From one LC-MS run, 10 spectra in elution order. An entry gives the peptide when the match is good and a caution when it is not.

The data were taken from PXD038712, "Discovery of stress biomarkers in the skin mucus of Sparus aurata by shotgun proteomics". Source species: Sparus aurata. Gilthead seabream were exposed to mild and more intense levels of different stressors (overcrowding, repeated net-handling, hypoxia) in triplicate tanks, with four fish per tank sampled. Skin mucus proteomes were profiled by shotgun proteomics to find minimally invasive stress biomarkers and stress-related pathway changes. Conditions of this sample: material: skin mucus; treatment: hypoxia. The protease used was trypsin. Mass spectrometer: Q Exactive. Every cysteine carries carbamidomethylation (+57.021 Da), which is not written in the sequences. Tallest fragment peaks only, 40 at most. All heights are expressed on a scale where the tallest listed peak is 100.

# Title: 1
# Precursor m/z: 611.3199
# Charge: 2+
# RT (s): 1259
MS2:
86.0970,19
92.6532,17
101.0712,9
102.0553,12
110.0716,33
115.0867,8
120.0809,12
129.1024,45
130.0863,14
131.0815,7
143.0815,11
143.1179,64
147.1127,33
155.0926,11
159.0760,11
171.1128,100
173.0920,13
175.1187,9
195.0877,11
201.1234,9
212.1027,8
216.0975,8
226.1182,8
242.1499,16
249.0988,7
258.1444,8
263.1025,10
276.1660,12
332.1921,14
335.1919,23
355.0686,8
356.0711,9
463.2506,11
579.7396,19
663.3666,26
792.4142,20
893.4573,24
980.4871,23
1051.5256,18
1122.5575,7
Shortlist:
* VAASTESLQTSK - 0.99
Peak labels: b(2) 171.1128 | a(2) 143.1179 | y(1)-H2O 129.1024 | y(1) 147.1127 | y(6) 663.3666 | y(8) 893.4573 | y(3) 335.1919 | y(9) 980.4871 | y(7) 792.4142 | Imm-L/I 86.0970 | y(10) 1051.5256 | b(3) 242.1499 | y(1)-NH3 130.0863 | Imm-E 102.0553 | y(4) 463.2506 | AA internal 143.0815 | AS internal 159.0760 | Imm-Q 101.0712 | SL internal 201.1234 | AA-CO internal 115.0867 | AS-CO internal 131.0815 | y(11) 1122.5575

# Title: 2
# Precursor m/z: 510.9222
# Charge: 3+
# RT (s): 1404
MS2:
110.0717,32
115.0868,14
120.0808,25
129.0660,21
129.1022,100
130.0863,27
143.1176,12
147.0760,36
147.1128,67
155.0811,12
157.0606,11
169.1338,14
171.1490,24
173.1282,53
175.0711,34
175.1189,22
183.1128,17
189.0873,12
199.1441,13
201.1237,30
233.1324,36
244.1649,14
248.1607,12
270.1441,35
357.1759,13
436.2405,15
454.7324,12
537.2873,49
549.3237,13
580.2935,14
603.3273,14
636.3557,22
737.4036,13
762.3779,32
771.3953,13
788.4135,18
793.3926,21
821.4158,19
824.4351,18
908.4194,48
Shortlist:
* SSLSSSSASTVTSTTK - 0.99
Peak labels: y(1)-H2O 129.1022 | y(1) 147.1128 | y(5) 537.2873 | a(2) 147.0760 | b(3)-H2O 270.1441 | b(2) 175.0711 | y(1)-NH3 130.0863 | y(6) 636.3557 | y(8) 824.4351 | y(4) 436.2405 | y(7) 737.4036 | b(4)-H2O 357.1759 | y(2) 248.1607 | b(2)-H2O 157.0606

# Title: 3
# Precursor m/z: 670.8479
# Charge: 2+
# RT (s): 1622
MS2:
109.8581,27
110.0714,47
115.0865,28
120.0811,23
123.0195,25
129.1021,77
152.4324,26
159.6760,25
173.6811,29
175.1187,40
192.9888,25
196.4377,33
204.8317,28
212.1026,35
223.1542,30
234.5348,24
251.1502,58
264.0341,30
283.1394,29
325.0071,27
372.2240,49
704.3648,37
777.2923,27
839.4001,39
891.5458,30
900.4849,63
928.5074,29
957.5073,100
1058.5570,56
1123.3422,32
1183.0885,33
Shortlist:
* GGPATGPVGSGTAVGR - 0.90
Peak labels: y(11) 957.5073 | y(10) 900.4849 | y(12) 1058.5570 | y(1) 175.1187 | y(8) 704.3648 | b(3) 212.1026 | b(4) 283.1394

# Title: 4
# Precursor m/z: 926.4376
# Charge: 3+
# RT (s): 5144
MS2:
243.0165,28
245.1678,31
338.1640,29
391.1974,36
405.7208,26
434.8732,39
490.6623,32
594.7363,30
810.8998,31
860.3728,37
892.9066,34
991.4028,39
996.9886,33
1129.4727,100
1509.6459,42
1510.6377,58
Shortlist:
* LGYGLLSGEYSKPAPDPGDEN(+0.98)GASEPR - 0.50
* something else - 0.50
Peak labels: y(11) 1129.4727 | y(15) 13C 1510.6377 | y(15) 1509.6459 | y(8) 860.3728 | b(4) 391.1974

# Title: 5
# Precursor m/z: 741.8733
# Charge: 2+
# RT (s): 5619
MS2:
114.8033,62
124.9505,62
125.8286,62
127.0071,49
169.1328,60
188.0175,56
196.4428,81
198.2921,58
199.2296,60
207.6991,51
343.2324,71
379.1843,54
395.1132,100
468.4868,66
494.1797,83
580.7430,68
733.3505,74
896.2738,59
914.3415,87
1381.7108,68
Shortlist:
* CN(-17.03)HVYEQLLPVK - 0.40
* something else - 0.60
Peak labels: b(3) 395.1132 | b(7) 914.3415 | b(4) 494.1797 | parent-NH3 2+ 733.3505 | y(3) 343.2324

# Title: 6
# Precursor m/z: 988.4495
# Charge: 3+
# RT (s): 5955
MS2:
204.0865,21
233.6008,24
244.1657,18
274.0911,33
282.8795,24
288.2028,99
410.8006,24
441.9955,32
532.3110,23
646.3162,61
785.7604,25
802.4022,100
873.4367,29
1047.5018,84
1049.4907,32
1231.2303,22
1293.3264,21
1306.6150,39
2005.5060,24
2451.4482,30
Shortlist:
* AEAETWYQQKYQEMQSSAGVAGDDLR as its M+2 isotope - 0.55
* something else - 0.45
Peak labels: y(8) 802.4022 | y(2) 288.2028 | y(11) 1047.5018 | y(6) 646.3162 | y(13) 1306.6150 | y(9) 873.4367

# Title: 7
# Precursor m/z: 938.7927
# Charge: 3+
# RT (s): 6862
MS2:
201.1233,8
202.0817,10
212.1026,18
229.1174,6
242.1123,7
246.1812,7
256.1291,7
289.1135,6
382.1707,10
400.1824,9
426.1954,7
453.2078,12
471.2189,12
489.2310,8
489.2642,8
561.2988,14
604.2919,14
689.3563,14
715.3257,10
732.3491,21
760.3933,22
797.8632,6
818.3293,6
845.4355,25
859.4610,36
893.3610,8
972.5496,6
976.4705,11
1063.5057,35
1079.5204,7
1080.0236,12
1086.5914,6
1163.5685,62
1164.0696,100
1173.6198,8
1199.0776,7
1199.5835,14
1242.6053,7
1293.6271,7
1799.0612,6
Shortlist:
* AASTSAPAPASTSSGDLFSNIVAQGETVR with a sodium ion in place of a proton (+21.982 Da) (unlocalised) - 0.40
* something else - 0.60
Peak labels: y(23) 2+ 13C 1164.0696 | y(23) 2+ 1163.5685 | y(8) 859.4610 | y(7) 760.3933 | b(3)-H2O 212.1026 | y(5) 561.2988 | y(6) 689.3563 | y(24) 2+ 13C 1199.5835 | b(6)-H2O 471.2189 | y(21) 2+ 13C 1080.0236 | b(5)-H2O 400.1824 | y(11) 1173.6198 | b(6) 489.2310 | y(25) 2+ 1242.6053 | y(21) 2+ 1079.5204 | y(24) 2+ 1199.0776 | SAP internal 256.1291 | y(9) 972.5496 | y(10) 1086.5914

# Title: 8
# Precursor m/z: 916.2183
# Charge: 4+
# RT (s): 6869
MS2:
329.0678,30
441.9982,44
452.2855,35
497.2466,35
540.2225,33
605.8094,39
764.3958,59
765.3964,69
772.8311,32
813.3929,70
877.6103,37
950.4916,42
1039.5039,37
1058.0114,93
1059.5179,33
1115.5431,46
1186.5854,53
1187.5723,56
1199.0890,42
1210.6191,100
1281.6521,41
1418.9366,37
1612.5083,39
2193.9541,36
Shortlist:
* LCNKEPAPQLLPVTDKDGPSFAAPYSVTLQGMSK as its M+2 isotope - 0.55
* something else - 0.45
Peak labels: y(11) 1210.6191 | b(7) 813.3929 | y(7) 13C 765.3964 | y(7) 764.3958 | y(9) 950.4916 | y(12) 1281.6521 | y(11) 2+ 605.8094 | PQLL internal 452.2855

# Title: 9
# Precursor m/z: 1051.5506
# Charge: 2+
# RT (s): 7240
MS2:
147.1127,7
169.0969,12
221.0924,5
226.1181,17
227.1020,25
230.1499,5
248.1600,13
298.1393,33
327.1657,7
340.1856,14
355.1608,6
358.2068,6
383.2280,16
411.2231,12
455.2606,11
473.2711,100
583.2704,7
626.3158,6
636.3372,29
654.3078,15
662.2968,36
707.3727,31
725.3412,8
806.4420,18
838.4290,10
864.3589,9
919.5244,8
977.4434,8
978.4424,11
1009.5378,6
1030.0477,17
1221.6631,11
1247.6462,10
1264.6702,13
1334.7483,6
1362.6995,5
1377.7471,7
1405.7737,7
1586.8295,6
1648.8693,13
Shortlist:
* APEIGGEALGRMLVAYPQTK as its M+1 isotope - 0.90
Peak labels: y(4) 473.2711 | b(3) 298.1393 | y(6) 707.3727 | y(5) 636.3372 | PE internal 227.1020 | y(7) 806.4420 | PQ internal 226.1181 | a(4) 383.2280 | b(7) 654.3078 | PEI internal 340.1856 | y(2) 248.1600 | b(4) 411.2231 | b(2) 169.0969 | y(4)-H2O 455.2606 | b(9) 838.4290 | b(8) 725.3412 | y(8) 919.5244 | y(1) 147.1127 | PQT internal 327.1657 | PEIGGE internal 583.2704 | a(7) 626.3158 | y(3)-H2O 358.2068 | y(2)-H2O 230.1499

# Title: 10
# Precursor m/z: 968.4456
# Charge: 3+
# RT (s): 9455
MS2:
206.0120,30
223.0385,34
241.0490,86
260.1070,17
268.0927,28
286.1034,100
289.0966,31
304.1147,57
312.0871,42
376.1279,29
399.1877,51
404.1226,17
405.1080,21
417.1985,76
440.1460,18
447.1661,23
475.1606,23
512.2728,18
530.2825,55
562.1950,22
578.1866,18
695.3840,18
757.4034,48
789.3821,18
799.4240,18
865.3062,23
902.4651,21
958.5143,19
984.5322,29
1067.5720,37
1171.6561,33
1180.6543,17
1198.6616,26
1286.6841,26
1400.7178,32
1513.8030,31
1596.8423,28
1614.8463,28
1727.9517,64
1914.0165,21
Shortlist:
* GYEFESETDTETIAKLVKYMYDNR as its M+1 isotope - 0.25
* something else - 0.75
Peak labels: y(12) 2+ 757.4034 | y(11) 1400.7178 | y(12) 1513.8030 | y(13)-H2O 1596.8423 | y(13) 1614.8463 | y(13)-NH3 2+ 799.4240